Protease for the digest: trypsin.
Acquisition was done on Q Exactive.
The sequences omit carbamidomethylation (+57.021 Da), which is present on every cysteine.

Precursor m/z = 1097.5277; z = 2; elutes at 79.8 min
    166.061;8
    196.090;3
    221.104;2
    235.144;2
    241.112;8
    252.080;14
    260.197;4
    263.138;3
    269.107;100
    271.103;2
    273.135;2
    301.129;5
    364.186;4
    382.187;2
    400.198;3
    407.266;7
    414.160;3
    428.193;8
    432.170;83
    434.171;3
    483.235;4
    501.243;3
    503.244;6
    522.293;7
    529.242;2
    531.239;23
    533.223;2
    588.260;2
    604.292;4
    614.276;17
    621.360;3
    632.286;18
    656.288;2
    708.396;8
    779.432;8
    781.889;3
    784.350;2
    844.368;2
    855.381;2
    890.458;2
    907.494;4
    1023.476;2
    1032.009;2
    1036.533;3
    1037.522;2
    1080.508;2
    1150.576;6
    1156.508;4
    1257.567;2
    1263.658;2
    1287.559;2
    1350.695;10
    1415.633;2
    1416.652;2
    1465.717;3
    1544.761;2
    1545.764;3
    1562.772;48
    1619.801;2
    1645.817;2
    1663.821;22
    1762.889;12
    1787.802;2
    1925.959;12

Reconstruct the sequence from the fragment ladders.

The precursor appears at m/z 1097.5277 with charge 2+; its neutral mass is 2193.041 Da.

From the C-terminus, the y series, with water plus one proton (19.018) as its origin:
y2 260.197: +241.179 = tentatively K + L/I, order unknown
y3 407.266: +147.069 = F
y4 522.293: +115.027 = D
y5 621.360: +99.067 = V
y6 708.396: +87.036 = S
y7 779.432: +71.036 = A
y8 907.494: +128.062 = Q
y9 1036.533: +129.039 = E
y10 1150.576: +114.043 = N
y11 1263.658: +113.082 = L/I
y12 1350.695: +87.037 = S
y13 1465.717: +115.022 = D
y14 1562.772: +97.055 = P
y15 1663.821: +101.049 = T
y16 1762.889: +99.068 = V
y17 1925.959: +163.070 = Y
The gap from the last y ion to the whole peptide (MH+) is 268.09, which corresponds to tentatively H + M, order unknown

Starting from a proton (1.007), the b series reads from the N-terminus:
b2 269.107: +268.100 = tentatively H + M, order unknown
b3 432.170: +163.063 = Y
b4 531.239: +99.069 = V
b5 632.286: +101.047 = T
b7 844.368: +212.082 = tentatively D + P, order unknown
b(n) 1287.559: +443.191 = unidentified residues
b(n) 1415.633: +128.074 = Q
b(n) 1787.802: +372.169 = tentatively W + W
Going from the last b ion to the whole peptide (MH+ minus water): 388.24 = unidentified residues

Result: {268.100}YVTPDSLNEQASVDF{241.179}, incomplete where a mass is shown. L stands for leucine or isoleucine, which have the same mass.

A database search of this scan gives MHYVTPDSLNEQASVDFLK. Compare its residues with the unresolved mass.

MH accounts for the 268.100 gap (calc. 268.099).
LK accounts for the 241.179 gap (calc. 241.179).
Its calculated mass is 2193.041 Da, and the precursor gives 2193.041.

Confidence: 0.99
Assignments: 235.144 (internal YV-CO), 241.112 (a2), 260.197 (y2), 263.138 (internal YV), 269.107 (b2), 273.135 (internal HY-CO), 301.129 (internal HY), 364.186 (internal YVT), 400.198 (internal HYV), 407.266 (y3), 414.160 (b3-H2O), 432.170 (b3), 501.243 (internal HYVT), 503.244 (a4), 522.293 (y4), 531.239 (b4), 604.292 (a5), 614.276 (b5-H2O), 621.360 (y5), 632.286 (b5), 656.288 (internal PDSLNE), 708.396 (y6), 779.432 (y7), 781.889 (y14++), 844.368 (b7), 890.458 (y8-NH3), 907.494 (y8), 1032.009 (y18++), 1036.533 (y9), 1150.576 (y10), 1263.658 (y11), 1287.559 (b11), 1350.695 (y12), 1415.633 (b12), 1465.717 (y13), 1544.761 (y14-H2O), 1545.764 (y14-H2O 13C), 1562.772 (y14), 1645.817 (y15-H2O), 1663.821 (y15), 1762.889 (y16), 1787.802 (b16), 1925.959 (y17)